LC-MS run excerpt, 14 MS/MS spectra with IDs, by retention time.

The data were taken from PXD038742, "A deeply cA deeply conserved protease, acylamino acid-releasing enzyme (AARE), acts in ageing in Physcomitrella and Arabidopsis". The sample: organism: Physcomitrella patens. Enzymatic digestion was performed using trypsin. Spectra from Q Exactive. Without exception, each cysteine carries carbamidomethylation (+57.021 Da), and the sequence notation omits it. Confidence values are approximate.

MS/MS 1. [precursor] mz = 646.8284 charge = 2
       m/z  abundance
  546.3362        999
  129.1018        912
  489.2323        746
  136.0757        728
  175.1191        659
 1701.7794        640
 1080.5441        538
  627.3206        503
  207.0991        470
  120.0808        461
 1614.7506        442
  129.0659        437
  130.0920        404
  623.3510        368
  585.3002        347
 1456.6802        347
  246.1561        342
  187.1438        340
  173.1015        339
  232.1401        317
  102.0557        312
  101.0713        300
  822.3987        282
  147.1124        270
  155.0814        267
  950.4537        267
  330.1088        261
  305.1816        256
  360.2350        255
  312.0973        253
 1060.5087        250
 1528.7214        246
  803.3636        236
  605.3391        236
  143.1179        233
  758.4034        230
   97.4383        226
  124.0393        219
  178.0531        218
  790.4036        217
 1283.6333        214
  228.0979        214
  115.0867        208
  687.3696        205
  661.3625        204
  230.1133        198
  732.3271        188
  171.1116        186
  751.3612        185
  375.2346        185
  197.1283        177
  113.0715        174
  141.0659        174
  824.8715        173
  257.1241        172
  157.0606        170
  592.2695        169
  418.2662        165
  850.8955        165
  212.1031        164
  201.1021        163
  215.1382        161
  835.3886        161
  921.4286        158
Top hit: LTQQAAM[Oxidation]DIASK (0.90)
Modifications: oxidation on M7; Formula: C53H93N15O20S; Bonds covered: 7 of 11
Peak assignments: Q immonium 101.0713 | y1-H2O 129.1018 | y1 147.1124 | a2 187.1438 | b2-H2O 197.1283 | b2 215.1382 | y3 305.1816 | y4 418.2662 | y7-CH4SO 687.3696 | y7 751.3612 | y8-CH4SO 758.4034 | y8 822.3987 | y9 950.4537 | y10-H2O 1060.5087

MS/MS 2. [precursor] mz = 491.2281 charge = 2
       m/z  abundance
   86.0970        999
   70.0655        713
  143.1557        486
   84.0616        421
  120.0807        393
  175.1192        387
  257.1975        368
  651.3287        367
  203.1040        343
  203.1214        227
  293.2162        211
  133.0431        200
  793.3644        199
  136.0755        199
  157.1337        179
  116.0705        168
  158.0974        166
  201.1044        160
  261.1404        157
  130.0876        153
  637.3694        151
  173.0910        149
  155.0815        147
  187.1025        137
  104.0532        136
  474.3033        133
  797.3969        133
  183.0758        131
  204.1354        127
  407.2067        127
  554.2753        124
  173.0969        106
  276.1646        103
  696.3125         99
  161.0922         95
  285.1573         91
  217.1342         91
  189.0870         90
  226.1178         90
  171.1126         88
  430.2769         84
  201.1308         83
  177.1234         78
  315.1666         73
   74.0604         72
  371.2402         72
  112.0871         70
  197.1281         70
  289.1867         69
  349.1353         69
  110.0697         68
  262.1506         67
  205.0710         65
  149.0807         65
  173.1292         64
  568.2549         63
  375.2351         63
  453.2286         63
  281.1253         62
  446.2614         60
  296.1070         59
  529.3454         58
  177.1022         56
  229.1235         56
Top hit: STPQDFMR (0.99)
Modifications: none; Formula: C41H64N12O14S; Bonds covered: 5 of 7
Peak assignments: P immonium 70.0655 | T immonium 74.0604 | M immonium 104.0532 | R-NH3 immonium 112.0871 | F immonium 120.0807 | a2 161.0922 | y1 175.1192 | b2 189.0870 | y3 453.2286 | y4 568.2549 | y5 696.3125 | y6 793.3644
Apparently also in the isolation window: IACYVTVR, charge 2, m/z 491.26; its peaks: y3 375.2351 | y4 474.3033 | y5 637.3694 | y6 797.3969

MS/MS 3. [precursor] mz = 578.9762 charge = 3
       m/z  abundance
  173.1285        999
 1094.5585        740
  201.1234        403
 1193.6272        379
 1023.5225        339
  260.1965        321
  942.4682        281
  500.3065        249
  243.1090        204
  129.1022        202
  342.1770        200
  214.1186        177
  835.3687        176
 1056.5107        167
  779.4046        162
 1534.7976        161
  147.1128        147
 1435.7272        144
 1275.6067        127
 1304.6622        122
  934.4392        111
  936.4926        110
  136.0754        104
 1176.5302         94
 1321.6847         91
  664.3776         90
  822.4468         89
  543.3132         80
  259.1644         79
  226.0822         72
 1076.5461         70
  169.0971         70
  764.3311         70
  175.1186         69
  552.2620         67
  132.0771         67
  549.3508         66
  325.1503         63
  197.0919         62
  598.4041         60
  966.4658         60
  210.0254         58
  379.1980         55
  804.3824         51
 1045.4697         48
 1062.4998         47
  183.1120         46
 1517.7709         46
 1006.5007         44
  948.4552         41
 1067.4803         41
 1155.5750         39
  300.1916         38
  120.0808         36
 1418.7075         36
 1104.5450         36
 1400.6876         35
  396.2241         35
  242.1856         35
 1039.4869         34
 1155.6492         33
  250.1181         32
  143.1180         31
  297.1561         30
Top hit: TVVNQVASNGYRADLK (0.99)
Modifications: none; Formula: C74H123N23O25; Bonds covered: 10 of 15
Peak assignments: y1-H2O 129.1022 | Y immonium 136.0754 | y1 147.1128 | a2 173.1285 | b2-H2O 183.1120 | b2 201.1234 | int. VN 214.1186 | y2-H2O 242.1856 | int. NQ 243.1090 | y2 260.1965 | b3 300.1916 | int. VNQ 342.1770 | b4-H2O 396.2241 | y7 822.4468 | y8 936.4926 | y9-NH3 1006.5007 | y9 1023.5225 | y10-H2O 1076.5461 | y10 1094.5585 | y11 1193.6272 | y12-NH3 1304.6622 | y12 1321.6847 | y13-NH3 1418.7075 | y13 1435.7272 | y14-NH3 1517.7709 | y14 1534.7976

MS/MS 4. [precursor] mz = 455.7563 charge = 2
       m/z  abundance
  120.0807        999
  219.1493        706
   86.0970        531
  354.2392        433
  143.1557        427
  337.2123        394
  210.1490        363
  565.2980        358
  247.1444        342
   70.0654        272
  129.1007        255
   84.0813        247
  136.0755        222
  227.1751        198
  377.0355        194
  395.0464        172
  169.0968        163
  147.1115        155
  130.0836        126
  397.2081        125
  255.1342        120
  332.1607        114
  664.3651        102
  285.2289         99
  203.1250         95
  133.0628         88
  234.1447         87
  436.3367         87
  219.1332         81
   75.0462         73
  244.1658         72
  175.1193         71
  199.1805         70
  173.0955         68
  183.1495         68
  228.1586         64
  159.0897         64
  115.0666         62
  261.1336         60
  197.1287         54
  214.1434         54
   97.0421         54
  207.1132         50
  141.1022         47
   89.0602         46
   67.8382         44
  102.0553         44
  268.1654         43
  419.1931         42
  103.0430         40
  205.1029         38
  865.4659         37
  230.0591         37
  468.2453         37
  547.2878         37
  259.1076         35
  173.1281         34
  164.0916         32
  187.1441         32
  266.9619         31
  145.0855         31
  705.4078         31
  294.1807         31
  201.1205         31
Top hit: FVVPAYSK (0.99)
Modifications: none; Formula: C45H67N9O11; Bonds covered: 6 of 7
Peak assignments: P immonium 70.0654 | K-NH3 immonium 84.0813 | F immonium 120.0807 | y1-H2O 129.1007 | Y immonium 136.0755 | y1 147.1115 | a2 219.1493 | y2 234.1447 | b2 247.1444 | int. VPA 268.1654 | int. PAY 332.1607 | y3 397.2081 | int. PAYS 419.1931 | y4 468.2453 | y5-H2O 547.2878 | y5 565.2980 | y6 664.3651

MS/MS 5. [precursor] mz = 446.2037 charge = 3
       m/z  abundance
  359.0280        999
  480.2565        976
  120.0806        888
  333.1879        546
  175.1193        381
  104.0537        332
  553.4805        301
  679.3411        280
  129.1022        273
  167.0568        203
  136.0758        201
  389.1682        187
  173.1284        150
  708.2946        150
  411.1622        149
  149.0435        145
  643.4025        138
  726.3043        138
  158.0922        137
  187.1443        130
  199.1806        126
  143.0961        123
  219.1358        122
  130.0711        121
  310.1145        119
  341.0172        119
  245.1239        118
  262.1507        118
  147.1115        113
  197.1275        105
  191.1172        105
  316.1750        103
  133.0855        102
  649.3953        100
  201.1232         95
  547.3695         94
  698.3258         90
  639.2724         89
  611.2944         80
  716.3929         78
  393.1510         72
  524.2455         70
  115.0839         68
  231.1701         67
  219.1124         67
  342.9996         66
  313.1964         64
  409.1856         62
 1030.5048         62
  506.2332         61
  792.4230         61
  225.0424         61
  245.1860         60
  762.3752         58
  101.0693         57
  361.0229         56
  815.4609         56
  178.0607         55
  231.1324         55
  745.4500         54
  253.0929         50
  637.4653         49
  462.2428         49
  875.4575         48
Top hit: GHDTIDSMFASR (0.99)
Modifications: none; Formula: C55H85N17O20S; Bonds covered: 9 of 11
Peak assignments: M immonium 104.0537 | F immonium 120.0806 | y1-NH3 158.0922 | y1 175.1193 | int. FA-CO 191.1172 | int. FA 219.1124 | y2-NH3 245.1239 | int. HD 253.0929 | y2 262.1507 | b3 310.1145 | y3 333.1879 | b4-H2O 393.1510 | b4 411.1622 | y4-H2O 462.2428 | y4 480.2565 | b5-H2O 506.2332 | b5 524.2455 | y5 611.2944 | b6 639.2724 | y6 698.3258 | b7-H2O 708.2946 | b7 726.3043

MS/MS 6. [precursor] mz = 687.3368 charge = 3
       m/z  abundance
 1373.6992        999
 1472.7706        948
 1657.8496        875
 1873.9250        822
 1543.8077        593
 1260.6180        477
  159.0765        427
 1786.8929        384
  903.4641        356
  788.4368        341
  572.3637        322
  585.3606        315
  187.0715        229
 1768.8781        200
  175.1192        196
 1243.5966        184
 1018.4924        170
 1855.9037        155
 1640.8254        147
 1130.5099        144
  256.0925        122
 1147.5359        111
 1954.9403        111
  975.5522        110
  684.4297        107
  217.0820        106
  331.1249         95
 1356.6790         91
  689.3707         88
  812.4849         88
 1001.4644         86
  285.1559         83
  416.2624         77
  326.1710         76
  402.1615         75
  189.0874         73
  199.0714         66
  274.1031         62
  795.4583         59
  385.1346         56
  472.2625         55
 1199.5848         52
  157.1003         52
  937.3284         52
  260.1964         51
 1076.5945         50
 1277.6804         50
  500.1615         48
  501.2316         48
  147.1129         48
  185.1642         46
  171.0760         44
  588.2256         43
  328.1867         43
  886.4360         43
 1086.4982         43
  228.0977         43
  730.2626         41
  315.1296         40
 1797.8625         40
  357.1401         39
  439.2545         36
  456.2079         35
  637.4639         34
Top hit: DASENAVILEDDTDRQLR (0.99)
Modifications: none; Formula: C83H138N26O35; Bonds covered: 14 of 17
Peak assignments: a2 159.0765 | y1 175.1192 | b2 187.0715 | int. SE-CO 189.0874 | int. SE-H2O 199.0714 | int. SE 217.0820 | b3-H2O 256.0925 | b3 274.1031 | int. NAV 285.1559 | int. ENA 315.1296 | int. SEN 331.1249 | b4-H2O 385.1346 | int. ASEN 402.1615 | y3 416.2624 | b5-NH3 500.1615 | y8-NH3²⁺ 501.2316 | y4 572.3637 | b6 588.2256 | y6 788.4368 | y7-NH3 886.4360 | y7 903.4641 | y8-NH3 1001.4644 | y8 1018.4924 | y9-NH3 1130.5099 | y9 1147.5359 | y10-NH3 1243.5966 | y10 1260.6180 | y11-NH3 1356.6790 | y11 1373.6992 | y12 1472.7706 | y13 1543.8077 | y14-NH3 1640.8254 | y14 1657.8496 | y15-H2O 1768.8781 | y15 1786.8929 | y16-H2O 1855.9037 | y16 1873.9250

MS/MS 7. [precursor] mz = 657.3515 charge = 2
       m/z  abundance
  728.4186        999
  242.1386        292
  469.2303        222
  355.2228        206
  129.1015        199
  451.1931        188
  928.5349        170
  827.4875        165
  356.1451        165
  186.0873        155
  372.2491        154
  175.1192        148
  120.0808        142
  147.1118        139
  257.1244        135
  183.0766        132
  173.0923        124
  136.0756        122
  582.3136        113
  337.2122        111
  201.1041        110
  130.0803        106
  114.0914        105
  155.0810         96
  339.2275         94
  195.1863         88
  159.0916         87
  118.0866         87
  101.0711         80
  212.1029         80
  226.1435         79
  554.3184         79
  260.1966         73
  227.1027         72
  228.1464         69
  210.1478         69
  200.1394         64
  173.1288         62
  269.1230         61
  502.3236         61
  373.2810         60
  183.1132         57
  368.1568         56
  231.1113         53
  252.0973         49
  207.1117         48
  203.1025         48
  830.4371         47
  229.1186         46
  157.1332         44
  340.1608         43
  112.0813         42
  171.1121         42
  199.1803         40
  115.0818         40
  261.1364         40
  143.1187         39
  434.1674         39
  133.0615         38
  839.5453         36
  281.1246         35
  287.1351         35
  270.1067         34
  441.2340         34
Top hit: EAGQTVPEELLK (0.99)
Modifications: none; Formula: C57H96N14O21; Bonds covered: 7 of 11
Peak assignments: Q immonium 101.0711 | y1-H2O 129.1015 | y1 147.1118 | a2 173.0923 | b2-H2O 183.0766 | int. AGQ 257.1244 | y2 260.1966 | int. GQT-H2O 269.1230 | int. GQT 287.1351 | int. PEE 356.1451 | b4-H2O 368.1568 | y3 373.2810 | int. PEEL 469.2303 | y4 502.3236 | int. PEELL 582.3136 | y6 728.4186 | y7 827.4875 | y8 928.5349

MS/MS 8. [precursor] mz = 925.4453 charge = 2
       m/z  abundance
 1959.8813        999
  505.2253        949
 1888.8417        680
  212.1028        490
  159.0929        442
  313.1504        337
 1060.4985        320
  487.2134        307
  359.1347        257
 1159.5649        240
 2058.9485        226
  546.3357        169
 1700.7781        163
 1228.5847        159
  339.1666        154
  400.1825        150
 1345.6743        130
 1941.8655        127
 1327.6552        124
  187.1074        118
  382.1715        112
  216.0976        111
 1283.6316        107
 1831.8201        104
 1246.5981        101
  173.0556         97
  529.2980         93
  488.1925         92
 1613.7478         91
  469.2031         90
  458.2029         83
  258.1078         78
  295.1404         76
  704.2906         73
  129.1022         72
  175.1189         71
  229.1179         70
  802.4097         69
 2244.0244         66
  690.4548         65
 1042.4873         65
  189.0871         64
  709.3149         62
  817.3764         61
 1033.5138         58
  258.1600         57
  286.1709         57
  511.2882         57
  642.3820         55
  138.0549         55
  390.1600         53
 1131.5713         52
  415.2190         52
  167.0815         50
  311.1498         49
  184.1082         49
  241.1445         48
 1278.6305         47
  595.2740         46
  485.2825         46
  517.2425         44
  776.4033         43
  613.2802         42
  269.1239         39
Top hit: SVVEECLKDVSVPNTSS (0.99)
Modifications: only the fixed ones; Formula: C76H128N20O31S; Bonds covered: 8 of 16
Peak assignments: b2 187.1074 | int. PNT-H2O 295.1404 | int. PNT 313.1504 | y4-H2O 390.1600 | int. PNTS 400.1825 | b4 415.2190 | y5-H2O 487.2134 | y5 505.2253 | int. CLKD 517.2425 | b6 704.2906 | b7 817.3764 | y10 1033.5138 | b9-H2O 1042.4873 | b9 1060.4985 | a10 1131.5713 | b10 1159.5649 | b11-H2O 1228.5847 | b11 1246.5981 | b12-H2O 1327.6552 | b12 1345.6743

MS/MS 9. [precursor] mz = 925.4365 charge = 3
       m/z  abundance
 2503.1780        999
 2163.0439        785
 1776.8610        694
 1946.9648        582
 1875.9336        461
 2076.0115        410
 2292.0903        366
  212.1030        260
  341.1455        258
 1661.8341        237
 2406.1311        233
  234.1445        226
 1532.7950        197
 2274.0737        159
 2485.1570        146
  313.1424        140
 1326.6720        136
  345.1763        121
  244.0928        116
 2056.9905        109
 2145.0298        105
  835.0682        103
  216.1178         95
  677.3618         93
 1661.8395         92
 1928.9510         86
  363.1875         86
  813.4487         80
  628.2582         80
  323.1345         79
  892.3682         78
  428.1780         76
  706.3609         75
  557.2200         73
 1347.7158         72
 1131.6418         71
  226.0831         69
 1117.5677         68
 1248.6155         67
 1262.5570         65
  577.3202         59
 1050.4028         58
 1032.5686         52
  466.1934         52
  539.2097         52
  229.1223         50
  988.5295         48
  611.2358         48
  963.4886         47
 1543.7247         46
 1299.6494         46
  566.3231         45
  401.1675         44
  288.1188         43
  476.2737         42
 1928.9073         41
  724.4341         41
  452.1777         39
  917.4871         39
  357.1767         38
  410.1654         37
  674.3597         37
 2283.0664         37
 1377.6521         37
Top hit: AAEPNESEAVDENASEVRAVETIESK (0.99)
Modifications: none; Formula: C113H184N32O49; Bonds covered: 18 of 25
Peak assignments: int. PN 212.1030 | int. NE-H2O 226.0831 | y2 234.1445 | int. NE 244.0928 | int. SEA 288.1188 | int. EPN-H2O 323.1345 | int. EPN 341.1455 | y3-H2O 345.1763 | y3 363.1875 | int. PNES 428.1780 | b5-NH3 466.1934 | y4 476.2737 | int. PNESE 557.2200 | y10²⁺ 566.3231 | y5 577.3202 | int. PNESEA 628.2582 | y12²⁺ 674.3597 | y6 706.3609 | y23³⁺ 835.0682 | y9 1032.5686 | y10 1131.6418 | y12 1347.7158 | y14 1532.7950 | y15 1661.8341 | y16 1776.8610 | y17 1875.9336 | y18-H2O 1928.9510 | y18 1946.9648 | y19 2076.0115 | y20-H2O 2145.0298 | y20 2163.0439 | y21-H2O 2274.0737 | y21 2292.0903 | y22 2406.1311 | y23-H2O 2485.1570 | y23 2503.1780

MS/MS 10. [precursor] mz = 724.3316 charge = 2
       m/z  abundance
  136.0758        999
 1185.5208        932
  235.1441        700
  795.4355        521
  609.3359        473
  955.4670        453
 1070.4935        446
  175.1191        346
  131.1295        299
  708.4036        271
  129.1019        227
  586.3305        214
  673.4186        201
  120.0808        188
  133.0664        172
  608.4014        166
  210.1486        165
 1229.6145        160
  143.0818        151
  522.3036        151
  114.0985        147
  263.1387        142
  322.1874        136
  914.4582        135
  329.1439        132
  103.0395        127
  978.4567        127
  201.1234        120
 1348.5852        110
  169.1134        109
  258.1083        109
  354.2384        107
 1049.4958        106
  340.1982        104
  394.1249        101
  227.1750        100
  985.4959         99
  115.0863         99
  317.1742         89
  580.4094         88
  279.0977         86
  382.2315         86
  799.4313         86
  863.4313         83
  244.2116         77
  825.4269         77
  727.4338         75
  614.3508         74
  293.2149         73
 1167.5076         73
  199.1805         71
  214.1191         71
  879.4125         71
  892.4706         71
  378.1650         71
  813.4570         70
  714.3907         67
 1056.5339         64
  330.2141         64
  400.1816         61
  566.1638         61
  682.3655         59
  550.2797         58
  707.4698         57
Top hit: VYDDCSVSSIFR (0.99)
Modifications: only the fixed ones; Formula: C62H94N16O22S; Bonds covered: 10 of 11
Peak assignments: F immonium 120.0808 | Y immonium 136.0758 | y1 175.1191 | int. SI 201.1234 | a2 235.1441 | b2 263.1387 | int. YD 279.0977 | y2 322.1874 | b3 378.1650 | int. YDD 394.1249 | y4 522.3036 | y5 609.3359 | y6 708.4036 | y7 795.4355 | y8 955.4670 | y9 1070.4935 | y10-H2O 1167.5076 | y10 1185.5208 | y11 1348.5852

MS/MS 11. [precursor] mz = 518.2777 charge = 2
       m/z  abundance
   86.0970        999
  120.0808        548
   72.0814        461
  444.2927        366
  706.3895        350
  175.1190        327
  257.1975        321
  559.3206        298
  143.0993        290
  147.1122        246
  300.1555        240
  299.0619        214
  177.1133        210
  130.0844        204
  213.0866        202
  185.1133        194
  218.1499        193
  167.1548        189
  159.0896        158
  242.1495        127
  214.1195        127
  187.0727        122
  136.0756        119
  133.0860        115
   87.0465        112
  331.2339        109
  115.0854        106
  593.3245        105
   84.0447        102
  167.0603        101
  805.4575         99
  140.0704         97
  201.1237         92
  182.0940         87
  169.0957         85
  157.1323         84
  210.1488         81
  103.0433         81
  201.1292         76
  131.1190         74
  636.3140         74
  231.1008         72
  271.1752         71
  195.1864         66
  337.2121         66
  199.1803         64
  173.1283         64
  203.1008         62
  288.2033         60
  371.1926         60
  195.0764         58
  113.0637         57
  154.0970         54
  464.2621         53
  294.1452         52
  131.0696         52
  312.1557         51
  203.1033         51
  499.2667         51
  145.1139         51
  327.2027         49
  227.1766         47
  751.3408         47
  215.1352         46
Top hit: ETVFDGVLR (0.99)
Modifications: none; Formula: C46H74N12O15; Bonds covered: 6 of 8
Peak assignments: V immonium 72.0814 | E-H2O immonium 84.0447 | L/I immonium 86.0970 | F immonium 120.0808 | int. TV-CO 173.1283 | y1 175.1190 | int. TV 201.1237 | a2 203.1033 | b2-H2O 213.0866 | b2 231.1008 | y2-NH3 271.1752 | y2 288.2033 | b3-H2O 312.1557 | y4 444.2927 | y5 559.3206 | y6 706.3895 | y7 805.4575

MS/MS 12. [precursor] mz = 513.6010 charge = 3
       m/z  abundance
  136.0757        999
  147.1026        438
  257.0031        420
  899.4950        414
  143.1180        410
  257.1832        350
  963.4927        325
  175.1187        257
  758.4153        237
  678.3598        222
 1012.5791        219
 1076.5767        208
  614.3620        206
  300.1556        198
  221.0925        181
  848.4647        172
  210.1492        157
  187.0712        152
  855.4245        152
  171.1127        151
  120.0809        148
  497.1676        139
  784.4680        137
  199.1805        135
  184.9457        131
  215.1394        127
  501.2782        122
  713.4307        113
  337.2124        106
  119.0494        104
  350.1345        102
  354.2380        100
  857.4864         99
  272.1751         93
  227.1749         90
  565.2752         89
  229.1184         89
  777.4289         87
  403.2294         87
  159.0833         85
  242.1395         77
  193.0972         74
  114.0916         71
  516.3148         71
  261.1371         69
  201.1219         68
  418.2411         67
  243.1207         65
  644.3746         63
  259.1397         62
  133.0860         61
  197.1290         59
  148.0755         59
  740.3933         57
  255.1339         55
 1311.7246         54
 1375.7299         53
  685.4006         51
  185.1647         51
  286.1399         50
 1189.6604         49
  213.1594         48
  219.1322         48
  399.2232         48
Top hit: YGEIIDAVIM[Oxidation]KDR (0.99)
Modifications: oxidation on M10; Formula: C67H111N17O22S; Bonds covered: 11 of 12
Peak assignments: Y immonium 136.0757 | y1 175.1187 | a2 193.0972 | b2 221.0925 | int. DAV 286.1399 | int. GEI 300.1556 | b3 350.1345 | int. IDAV 399.2232 | y3 418.2411 | y4-CH4SO 501.2782 | y4 565.2752 | y5-CH4SO 614.3620 | y5 678.3598 | y6-CH4SO 713.4307 | y6 777.4289 | y7-CH4SO 784.4680 | y7 848.4647 | y8-CH4SO 899.4950 | y8 963.4927 | y9-CH4SO 1012.5791 | y9 1076.5767 | y10 1189.6604 | y12-CH4SO 1311.7246 | y12 1375.7299

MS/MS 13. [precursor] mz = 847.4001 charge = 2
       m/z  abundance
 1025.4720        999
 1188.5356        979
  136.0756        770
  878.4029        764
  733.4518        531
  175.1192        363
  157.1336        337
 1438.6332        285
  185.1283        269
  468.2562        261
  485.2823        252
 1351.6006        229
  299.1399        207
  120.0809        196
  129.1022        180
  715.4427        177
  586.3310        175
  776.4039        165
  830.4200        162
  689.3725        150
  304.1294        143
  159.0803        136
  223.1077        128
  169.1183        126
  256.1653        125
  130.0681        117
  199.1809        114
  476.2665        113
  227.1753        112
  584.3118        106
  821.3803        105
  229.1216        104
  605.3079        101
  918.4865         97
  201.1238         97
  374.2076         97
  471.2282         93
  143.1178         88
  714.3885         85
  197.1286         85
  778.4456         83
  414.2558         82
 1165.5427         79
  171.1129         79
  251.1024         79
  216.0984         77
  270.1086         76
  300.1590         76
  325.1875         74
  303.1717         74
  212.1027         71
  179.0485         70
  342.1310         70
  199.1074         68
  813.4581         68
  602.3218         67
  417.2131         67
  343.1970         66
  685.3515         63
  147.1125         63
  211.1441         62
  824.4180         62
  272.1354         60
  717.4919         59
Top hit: ALASYYFGSEEAMVR (0.99)
Modifications: none; Formula: C76H112N18O24S; Bonds covered: 10 of 14
Peak assignments: F immonium 120.0809 | Y immonium 136.0756 | a2 157.1336 | y1 175.1192 | b2 185.1283 | int. SY-CO 223.1077 | int. SY 251.1024 | b3 256.1653 | b4-H2O 325.1875 | b4 343.1970 | y4 476.2665 | y5 605.3079 | y7 821.3803 | y8 878.4029 | y9 1025.4720 | y10 1188.5356 | y11 1351.6006 | y12 1438.6332

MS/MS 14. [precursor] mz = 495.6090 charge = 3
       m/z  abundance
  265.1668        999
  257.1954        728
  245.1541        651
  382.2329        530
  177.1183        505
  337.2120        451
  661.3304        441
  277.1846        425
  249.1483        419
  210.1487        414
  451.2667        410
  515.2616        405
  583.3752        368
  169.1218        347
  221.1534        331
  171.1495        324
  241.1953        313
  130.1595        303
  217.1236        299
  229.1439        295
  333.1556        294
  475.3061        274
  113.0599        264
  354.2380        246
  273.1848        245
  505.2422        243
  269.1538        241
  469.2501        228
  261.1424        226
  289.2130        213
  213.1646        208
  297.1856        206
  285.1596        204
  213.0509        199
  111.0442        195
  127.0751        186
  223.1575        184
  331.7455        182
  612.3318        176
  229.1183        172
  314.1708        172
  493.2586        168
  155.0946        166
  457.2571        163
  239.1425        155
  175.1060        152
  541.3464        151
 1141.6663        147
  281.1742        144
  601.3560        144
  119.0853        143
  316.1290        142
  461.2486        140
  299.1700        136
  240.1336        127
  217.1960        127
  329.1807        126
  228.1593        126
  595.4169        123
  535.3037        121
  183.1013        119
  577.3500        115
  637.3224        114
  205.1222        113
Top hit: VVDLANLVAEKWQ (0.90)
Modifications: none; Formula: C68H109N17O20; Bonds covered: 5 of 12
Peak assignments: a2 171.1495 | b3 314.1708 | y2-NH3 316.1290 | y2 333.1556 | y3 461.2486 | b6 612.3318 | y5 661.3304